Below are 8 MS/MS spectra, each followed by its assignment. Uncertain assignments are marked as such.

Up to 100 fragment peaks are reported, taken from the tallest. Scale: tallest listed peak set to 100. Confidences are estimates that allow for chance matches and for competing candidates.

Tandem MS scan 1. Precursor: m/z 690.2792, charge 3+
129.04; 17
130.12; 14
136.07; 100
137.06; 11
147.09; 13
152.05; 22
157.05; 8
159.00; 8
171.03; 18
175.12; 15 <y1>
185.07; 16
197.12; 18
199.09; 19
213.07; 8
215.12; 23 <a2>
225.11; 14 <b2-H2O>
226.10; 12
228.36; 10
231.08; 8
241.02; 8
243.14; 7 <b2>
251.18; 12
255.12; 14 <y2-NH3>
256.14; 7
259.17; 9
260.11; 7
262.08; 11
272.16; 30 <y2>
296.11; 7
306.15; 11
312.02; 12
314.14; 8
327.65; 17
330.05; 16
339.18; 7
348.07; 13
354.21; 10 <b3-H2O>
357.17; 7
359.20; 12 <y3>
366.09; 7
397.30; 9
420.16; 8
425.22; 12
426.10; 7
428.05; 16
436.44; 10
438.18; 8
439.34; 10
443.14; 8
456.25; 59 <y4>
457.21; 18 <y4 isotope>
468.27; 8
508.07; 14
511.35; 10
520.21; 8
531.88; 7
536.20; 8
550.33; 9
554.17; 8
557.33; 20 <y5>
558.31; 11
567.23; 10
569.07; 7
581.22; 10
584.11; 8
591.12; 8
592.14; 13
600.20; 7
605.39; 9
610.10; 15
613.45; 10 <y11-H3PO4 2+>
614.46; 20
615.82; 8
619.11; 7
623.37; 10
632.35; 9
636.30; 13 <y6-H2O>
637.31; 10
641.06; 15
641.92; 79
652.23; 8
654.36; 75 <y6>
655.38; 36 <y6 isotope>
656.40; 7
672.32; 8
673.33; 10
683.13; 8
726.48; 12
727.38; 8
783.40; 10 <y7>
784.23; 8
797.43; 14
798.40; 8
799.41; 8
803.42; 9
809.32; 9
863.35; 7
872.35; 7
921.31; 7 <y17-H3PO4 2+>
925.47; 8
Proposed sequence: ELESGTEES[Phospho]DEEPTPSPR
Match probability: 0.45
Runners-up: ELES[Phospho]GTEESDEEPTPSPR 0.35; ELESGT[Phospho]EESDEEPTPSPR 0.15

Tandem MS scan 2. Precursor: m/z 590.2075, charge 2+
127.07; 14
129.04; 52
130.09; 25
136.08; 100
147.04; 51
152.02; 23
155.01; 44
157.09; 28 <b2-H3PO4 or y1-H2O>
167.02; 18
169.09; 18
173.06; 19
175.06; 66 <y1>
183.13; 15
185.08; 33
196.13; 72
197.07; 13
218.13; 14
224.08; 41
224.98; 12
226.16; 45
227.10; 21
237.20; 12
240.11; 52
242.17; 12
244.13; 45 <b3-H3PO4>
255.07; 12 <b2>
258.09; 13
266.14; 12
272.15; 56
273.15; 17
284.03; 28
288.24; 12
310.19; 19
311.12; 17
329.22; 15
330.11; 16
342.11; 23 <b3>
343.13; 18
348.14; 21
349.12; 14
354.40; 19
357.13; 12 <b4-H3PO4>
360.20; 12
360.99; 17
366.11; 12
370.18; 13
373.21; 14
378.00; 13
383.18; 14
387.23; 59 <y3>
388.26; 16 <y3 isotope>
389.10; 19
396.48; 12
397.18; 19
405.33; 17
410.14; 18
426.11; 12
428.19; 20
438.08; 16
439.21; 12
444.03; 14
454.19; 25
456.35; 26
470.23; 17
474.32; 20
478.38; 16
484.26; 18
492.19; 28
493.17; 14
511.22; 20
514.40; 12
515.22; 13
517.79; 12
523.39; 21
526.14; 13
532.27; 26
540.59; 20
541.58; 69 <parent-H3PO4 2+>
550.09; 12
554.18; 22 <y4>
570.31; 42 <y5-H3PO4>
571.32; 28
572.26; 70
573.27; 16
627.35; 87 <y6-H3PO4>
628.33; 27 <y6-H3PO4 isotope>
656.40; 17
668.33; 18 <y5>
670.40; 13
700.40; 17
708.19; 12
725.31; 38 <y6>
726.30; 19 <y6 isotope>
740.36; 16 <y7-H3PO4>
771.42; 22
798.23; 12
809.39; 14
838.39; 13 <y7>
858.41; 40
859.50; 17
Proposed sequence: SS[Phospho]SLGNS[Phospho]PDR
Match probability: 0.50
Runners-up: S[Phospho]SSLGNS[Phospho]PDR 0.45

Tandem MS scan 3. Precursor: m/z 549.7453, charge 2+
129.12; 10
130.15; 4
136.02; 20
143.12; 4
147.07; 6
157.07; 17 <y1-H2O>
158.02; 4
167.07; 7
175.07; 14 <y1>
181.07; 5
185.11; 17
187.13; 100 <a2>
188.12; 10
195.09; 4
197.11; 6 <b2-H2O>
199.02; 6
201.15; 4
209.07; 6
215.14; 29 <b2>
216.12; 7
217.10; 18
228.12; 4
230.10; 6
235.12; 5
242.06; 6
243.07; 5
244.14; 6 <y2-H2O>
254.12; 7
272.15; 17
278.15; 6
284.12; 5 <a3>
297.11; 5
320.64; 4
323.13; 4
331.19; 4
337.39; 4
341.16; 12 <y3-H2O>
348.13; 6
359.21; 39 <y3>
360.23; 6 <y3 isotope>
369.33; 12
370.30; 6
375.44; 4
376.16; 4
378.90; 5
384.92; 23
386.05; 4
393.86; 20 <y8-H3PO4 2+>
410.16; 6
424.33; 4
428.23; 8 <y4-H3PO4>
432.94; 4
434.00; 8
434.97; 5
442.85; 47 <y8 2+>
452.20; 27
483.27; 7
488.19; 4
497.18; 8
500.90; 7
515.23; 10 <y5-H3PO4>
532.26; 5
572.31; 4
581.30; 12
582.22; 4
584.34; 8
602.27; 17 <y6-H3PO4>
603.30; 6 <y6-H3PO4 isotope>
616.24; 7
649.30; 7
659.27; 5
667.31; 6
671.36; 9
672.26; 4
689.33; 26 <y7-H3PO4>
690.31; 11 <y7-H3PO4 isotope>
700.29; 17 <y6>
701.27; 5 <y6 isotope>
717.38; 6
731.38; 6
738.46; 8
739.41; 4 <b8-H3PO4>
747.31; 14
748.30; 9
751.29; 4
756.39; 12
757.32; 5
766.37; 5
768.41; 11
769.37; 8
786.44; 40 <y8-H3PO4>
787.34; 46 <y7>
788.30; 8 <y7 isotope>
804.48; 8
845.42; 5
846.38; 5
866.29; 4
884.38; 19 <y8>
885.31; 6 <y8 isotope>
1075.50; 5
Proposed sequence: TLPSSSS[Phospho]PSR
Match probability: 0.90
Runners-up: TLPSSS[Phospho]SPSR 0.05

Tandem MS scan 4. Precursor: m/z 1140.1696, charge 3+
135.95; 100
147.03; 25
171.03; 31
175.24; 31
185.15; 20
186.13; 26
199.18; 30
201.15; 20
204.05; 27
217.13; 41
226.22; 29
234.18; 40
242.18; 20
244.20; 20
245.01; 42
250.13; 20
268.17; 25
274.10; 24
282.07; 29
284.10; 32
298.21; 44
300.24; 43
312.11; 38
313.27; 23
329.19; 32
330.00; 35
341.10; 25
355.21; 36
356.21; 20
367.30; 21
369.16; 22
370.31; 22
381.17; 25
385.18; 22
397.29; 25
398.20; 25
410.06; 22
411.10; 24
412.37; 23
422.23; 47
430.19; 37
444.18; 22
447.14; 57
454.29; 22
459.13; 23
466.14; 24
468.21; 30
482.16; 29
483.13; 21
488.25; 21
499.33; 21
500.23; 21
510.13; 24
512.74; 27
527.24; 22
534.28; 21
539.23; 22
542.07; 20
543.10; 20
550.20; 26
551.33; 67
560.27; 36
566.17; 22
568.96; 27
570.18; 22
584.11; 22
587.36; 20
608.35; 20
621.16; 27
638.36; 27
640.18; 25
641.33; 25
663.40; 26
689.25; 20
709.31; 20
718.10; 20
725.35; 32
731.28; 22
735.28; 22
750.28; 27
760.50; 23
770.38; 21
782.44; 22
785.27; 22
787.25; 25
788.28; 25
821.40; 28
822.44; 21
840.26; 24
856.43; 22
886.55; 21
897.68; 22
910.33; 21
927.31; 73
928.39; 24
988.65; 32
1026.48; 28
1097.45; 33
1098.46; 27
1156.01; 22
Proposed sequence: unidentified

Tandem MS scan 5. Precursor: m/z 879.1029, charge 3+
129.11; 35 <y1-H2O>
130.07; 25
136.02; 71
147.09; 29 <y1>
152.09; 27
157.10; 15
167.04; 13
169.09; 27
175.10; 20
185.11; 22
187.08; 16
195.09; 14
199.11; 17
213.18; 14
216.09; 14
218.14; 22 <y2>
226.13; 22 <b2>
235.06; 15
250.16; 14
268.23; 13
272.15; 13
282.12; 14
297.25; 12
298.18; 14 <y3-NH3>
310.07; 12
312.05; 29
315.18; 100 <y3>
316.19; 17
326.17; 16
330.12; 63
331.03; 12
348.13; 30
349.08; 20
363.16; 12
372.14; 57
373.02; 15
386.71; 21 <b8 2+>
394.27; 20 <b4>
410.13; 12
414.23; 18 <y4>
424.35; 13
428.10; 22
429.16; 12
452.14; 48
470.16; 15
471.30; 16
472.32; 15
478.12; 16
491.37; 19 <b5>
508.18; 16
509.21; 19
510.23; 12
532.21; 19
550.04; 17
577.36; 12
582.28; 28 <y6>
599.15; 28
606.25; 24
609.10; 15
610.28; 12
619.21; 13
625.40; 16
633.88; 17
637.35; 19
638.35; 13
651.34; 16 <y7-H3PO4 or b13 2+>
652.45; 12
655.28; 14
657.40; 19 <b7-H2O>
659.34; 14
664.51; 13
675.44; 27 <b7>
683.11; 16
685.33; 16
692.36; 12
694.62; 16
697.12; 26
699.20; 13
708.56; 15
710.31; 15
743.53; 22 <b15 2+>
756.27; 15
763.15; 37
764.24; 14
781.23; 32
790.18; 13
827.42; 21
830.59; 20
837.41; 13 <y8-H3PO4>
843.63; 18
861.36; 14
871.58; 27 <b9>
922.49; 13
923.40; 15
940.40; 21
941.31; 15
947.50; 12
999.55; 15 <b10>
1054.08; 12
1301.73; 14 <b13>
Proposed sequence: KPPAPPSPVQSQSPSTNWS[Phospho]PAVPAK
Match probability: 0.95
Runners-up: nothing close

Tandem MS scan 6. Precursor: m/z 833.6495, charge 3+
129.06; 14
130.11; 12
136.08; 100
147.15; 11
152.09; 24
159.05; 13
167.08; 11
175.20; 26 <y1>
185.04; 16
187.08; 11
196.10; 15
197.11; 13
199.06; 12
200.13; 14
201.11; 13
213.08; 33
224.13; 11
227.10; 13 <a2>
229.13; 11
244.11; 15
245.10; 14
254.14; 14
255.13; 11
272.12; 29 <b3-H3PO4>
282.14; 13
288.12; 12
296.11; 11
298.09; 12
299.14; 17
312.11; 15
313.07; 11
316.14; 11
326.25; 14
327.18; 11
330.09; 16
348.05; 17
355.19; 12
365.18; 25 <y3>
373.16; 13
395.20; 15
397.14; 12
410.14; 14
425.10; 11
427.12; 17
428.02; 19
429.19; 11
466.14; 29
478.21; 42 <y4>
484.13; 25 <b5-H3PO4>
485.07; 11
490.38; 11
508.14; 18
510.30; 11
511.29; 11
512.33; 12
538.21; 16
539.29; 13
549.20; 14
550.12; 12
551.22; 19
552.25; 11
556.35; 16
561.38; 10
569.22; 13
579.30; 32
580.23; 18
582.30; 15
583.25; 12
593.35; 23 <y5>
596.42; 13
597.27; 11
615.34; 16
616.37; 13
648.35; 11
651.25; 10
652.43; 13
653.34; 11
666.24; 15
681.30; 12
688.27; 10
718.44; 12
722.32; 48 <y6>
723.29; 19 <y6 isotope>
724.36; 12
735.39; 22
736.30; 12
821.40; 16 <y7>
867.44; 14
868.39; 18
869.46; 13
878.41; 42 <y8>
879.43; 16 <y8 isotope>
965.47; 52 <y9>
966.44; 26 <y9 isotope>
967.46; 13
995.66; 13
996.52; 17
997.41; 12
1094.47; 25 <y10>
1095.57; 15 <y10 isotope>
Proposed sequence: SS[Phospho]DPDLS[Phospho]VNSDQESGVEDLSCR
Match probability: 0.25
Runners-up: S[Phospho]SDPDLS[Phospho]VNSDQESGVEDLSCR 0.25; SS[Phospho]DPDLSVNS[Phospho]DQESGVEDLSCR 0.20; S[Phospho]SDPDLSVNS[Phospho]DQESGVEDLSCR 0.15

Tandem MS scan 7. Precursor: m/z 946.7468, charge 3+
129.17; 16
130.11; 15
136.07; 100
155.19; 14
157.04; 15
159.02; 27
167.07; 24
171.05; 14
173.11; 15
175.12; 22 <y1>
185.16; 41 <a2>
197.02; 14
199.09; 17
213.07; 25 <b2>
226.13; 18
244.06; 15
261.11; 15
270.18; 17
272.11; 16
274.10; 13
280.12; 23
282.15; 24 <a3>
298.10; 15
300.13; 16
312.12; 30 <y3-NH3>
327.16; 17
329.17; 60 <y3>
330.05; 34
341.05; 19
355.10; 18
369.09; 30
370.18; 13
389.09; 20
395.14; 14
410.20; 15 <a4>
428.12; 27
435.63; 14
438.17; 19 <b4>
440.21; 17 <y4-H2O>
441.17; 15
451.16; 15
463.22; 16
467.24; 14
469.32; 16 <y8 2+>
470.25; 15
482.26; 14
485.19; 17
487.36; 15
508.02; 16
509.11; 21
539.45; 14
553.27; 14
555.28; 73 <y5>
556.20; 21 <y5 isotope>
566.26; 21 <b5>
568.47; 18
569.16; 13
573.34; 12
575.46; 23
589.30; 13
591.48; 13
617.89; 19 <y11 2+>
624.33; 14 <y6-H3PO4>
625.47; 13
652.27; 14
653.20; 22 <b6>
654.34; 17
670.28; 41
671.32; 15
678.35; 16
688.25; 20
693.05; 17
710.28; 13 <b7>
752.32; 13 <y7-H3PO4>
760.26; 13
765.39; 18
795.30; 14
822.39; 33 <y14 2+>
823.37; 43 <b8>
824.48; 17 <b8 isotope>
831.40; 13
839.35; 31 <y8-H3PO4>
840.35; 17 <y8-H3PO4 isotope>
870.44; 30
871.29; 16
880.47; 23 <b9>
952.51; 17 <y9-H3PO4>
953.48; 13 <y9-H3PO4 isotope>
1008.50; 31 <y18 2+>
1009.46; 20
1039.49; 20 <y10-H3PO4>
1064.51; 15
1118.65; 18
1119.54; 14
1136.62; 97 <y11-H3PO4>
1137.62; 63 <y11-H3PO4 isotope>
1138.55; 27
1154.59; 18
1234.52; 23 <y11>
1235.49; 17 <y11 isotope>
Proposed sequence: DPPQQSGLGDSLES[Phospho]IPSLSQS[Phospho]PEPGR
Match probability: 0.85
Runners-up: DPPQQSGLGDSLES[Phospho]IPSLS[Phospho]QSPEPGR 0.05

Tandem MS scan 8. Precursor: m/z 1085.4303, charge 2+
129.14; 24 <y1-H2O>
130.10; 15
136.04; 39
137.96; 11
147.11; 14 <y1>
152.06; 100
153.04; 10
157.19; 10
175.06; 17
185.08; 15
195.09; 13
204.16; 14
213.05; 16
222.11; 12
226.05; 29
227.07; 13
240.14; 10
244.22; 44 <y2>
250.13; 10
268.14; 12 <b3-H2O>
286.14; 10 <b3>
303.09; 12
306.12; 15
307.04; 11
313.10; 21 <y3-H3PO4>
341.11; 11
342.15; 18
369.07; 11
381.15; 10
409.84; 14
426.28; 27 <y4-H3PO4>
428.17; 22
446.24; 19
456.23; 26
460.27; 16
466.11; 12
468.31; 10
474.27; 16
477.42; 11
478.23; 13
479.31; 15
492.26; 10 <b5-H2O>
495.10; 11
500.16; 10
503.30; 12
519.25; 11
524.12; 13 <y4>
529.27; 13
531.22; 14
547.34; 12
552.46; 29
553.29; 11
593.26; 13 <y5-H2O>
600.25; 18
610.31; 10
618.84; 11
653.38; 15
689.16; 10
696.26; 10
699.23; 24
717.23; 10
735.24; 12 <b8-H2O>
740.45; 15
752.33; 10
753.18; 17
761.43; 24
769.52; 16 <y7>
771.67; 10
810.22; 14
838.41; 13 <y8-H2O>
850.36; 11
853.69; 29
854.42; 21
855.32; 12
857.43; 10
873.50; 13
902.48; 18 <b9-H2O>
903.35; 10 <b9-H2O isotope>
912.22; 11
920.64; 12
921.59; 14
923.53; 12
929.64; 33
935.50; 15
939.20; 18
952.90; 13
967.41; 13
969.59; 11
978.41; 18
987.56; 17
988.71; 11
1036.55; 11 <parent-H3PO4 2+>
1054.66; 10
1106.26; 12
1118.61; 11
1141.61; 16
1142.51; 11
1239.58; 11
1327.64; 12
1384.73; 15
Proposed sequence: STPSHGSVS[Phospho]S[Phospho]LNSTGSLS[Phospho]PK
Match probability: 0.10
Runners-up: STPSHGSVS[Phospho]SLNS[Phospho]TGSLS[Phospho]PK 0.10; STPSHGSVS[Phospho]SLNSTGS[Phospho]LS[Phospho]PK 0.05; STPSHGS[Phospho]VSS[Phospho]LNSTGSLS[Phospho]PK 0.05

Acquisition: Source organism: Mus musculus. Analysis was carried out on Orbitrap Fusion Lumos. Fragments were measured at unit resolution, so match them within 0.5 m/z.